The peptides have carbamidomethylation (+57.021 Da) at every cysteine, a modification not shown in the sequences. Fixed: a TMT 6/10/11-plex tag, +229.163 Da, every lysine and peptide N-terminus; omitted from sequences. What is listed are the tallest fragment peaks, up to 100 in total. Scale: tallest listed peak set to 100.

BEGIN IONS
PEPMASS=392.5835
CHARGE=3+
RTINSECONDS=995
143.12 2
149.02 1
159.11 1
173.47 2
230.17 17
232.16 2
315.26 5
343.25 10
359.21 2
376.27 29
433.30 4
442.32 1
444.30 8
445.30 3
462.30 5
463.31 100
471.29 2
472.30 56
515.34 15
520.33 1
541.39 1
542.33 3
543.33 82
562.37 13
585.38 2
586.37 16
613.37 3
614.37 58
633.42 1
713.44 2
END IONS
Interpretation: LEAAVSK
Estimated probability: 99%
Next best: none in contention
Modifications: only the fixed ones | Formula: C47[13C]8H96N10[15N]2O15 | Calculated monoisotopic mass: 1174.7327 Da | Mass error: -3.4 ppm | Share of listed intensity explained: 93% | Bonds covered: 6 of 6
Fragment matches:
mz,ion
230.17,intact tag
232.16,y2(2+)
315.26,a1
343.25,b1
376.27,y1
444.30,a2
445.30,y2-H2O
463.31,y2
472.30,b2
515.34,a3
543.33,b3
562.37,y3
586.37,a4
614.37,b4
633.42,y4
713.44,b5

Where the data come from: The biological source of the sample is Thermochaetoides thermophila. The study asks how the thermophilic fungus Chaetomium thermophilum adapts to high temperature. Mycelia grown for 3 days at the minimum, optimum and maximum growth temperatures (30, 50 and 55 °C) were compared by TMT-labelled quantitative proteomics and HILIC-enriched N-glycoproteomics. The sample: strain: CGMCC 3.17990; material: mycelium; medium: CCM medium; time: 3 days growth; temperature: 30, 50 and 55 °C mixed in one TMT set; fraction: 7. Protein cleavage by trypsin. The mass spectrometer used was Q Exactive Plus, with HCD as the fragmentation method.